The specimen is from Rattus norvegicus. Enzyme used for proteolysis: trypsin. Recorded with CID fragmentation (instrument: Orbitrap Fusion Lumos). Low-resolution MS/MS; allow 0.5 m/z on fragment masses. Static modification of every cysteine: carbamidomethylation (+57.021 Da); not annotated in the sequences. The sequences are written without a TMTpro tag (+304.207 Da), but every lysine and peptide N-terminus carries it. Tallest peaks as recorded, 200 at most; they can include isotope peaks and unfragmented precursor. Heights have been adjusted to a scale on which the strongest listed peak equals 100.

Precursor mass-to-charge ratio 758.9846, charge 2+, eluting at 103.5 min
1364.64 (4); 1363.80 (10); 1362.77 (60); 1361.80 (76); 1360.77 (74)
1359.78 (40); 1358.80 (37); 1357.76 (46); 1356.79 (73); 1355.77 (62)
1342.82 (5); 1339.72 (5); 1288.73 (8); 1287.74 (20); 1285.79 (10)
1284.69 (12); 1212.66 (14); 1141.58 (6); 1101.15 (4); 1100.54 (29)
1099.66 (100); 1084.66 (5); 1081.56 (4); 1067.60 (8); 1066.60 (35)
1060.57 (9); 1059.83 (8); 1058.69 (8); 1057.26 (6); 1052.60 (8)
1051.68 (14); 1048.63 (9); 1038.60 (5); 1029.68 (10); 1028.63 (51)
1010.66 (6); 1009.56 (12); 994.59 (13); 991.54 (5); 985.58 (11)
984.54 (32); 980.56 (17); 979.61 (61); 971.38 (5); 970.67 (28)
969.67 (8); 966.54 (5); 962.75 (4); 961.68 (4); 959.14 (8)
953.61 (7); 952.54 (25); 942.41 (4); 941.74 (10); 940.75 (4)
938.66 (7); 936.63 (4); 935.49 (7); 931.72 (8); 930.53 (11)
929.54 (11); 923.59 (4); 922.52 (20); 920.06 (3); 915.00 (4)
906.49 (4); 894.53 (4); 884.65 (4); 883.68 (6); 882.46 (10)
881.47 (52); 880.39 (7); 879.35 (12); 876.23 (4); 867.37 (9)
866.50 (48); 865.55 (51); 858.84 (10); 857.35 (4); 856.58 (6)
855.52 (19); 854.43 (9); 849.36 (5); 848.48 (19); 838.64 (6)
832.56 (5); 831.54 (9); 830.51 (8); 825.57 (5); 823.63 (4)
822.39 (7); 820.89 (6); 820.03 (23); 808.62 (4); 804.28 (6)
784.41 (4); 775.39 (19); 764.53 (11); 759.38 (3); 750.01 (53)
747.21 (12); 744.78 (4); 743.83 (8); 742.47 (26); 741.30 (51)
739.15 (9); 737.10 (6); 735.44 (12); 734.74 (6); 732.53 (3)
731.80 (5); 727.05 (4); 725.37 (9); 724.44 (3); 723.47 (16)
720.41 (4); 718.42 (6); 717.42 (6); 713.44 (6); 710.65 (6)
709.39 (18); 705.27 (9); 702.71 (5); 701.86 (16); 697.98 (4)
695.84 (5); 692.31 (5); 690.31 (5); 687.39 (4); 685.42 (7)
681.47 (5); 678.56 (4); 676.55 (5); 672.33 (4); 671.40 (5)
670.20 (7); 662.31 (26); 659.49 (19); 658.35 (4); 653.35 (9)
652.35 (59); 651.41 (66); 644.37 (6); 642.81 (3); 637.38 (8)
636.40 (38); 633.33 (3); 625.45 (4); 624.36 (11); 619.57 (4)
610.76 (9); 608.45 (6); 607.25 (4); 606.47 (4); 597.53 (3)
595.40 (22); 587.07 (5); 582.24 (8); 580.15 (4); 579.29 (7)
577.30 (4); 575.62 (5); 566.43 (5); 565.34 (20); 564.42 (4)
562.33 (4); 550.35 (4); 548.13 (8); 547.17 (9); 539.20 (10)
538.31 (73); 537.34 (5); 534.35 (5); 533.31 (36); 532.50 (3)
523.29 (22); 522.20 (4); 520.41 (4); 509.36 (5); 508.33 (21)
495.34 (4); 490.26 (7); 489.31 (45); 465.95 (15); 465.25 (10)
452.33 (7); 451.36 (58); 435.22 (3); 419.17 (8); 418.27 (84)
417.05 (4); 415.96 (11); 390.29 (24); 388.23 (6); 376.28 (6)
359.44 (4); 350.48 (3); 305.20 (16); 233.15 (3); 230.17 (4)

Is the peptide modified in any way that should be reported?
No modification to report.

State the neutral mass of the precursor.
1515.955 Da; that is (m/z − 1.00728) times 2.

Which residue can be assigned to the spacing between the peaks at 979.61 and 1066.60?
Taking the difference yields 86.99, in agreement with serine (S), residue mass 87.03.

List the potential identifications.
1) LAYTLLSK (99%)

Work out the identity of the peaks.
| m/z | ion |
|---|---|
| 451.36 | y1 |
| 538.31 | y2 |
| 651.41 | y3 |
| 764.53 | y4 |
| 865.55 | y5 |
| 1028.63 | y6 |
| 1099.66 | y7 |
| 418.27 | b1 |
| 489.31 | b2 |
| 979.61 | b6 |
| 1066.60 | b7 |
| 735.44 | b4-H2O |
| 961.68 | b6-H2O |
| 1048.63 | b7-H2O |
| 390.29 | a1 |
| 624.36 | a3 |
| 848.48 | b5-H2O or y5-NH3 |
| 750.01 | prec-H2O 2+ |
| 419.17 | b1 13C |
| 452.33 | y1 13C |
| 490.26 | b2 13C |
| 539.20 | y2 13C |
| 980.56 | b6 13C |
| 1029.68 | y6 13C |
| 1067.60 | b7 13C |
| 1100.54 | y7 13C |

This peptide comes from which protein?
Disco-interacting protein 2 homolog A (Dip2a, F1LZ43), residues 367 to 374 (shared; other genes: 1).